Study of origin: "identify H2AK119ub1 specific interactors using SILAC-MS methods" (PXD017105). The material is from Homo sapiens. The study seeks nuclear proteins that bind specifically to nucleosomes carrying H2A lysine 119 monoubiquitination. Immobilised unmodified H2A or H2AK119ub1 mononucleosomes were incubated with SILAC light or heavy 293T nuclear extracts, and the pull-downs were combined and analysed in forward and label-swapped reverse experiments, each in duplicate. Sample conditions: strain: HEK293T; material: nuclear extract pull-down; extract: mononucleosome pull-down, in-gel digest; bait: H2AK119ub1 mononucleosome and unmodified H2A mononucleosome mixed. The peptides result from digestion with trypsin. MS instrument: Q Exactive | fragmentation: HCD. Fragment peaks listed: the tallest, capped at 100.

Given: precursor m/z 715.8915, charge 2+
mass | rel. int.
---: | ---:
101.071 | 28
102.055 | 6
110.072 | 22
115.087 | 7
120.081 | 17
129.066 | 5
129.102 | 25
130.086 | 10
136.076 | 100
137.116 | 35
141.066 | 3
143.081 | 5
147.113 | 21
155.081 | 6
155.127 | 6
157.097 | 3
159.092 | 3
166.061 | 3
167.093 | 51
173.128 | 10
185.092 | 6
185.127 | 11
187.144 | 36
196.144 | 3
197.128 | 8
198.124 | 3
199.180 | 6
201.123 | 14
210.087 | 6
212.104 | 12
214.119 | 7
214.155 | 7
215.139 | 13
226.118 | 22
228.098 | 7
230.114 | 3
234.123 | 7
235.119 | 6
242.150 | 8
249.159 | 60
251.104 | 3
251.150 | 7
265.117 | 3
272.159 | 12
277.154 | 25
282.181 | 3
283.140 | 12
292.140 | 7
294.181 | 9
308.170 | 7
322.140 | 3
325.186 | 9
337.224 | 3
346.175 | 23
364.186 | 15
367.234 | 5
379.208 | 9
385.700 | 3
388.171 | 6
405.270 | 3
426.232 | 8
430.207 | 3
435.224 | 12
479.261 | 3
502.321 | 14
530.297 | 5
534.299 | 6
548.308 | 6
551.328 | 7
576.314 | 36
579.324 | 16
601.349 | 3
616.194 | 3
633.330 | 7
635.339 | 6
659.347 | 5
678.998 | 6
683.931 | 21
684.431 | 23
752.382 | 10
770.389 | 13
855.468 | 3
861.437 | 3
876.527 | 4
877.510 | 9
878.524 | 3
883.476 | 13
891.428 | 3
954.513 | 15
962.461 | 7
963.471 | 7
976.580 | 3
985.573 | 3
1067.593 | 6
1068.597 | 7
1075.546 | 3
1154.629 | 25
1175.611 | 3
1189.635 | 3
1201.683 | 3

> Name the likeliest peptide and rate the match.
LYSLALH(+57.02)PNAFK
Reliability: 0.90

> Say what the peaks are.
imm(Y)	136.076
a2+	249.159
y5+	576.314
y1-H2O+	129.102
b2+	277.154
y10+	1154.629
b3-H2O+	346.175
imm(H)	110.072
y1+	147.113
imm(F)	120.081
b3+	364.186
y8+	954.513
y6+	770.389
y7+	883.476
internal YSLA	435.224
internal PNA	283.140
internal SLA	272.159
y1-NH3+	130.086
y2+	294.181
internal ALH(+57.02)	379.208
y9+ M+1	1068.597
b5+	548.308
y9+	1067.593
y9++	534.299
y11++	659.347
b5-H2O+	530.297
y6++	385.700
internal PNAF	430.207
y4+	479.261
b7+	855.468

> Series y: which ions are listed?
y1, y2, y4, y5, y6, y7, y8, y9, y10 and y11.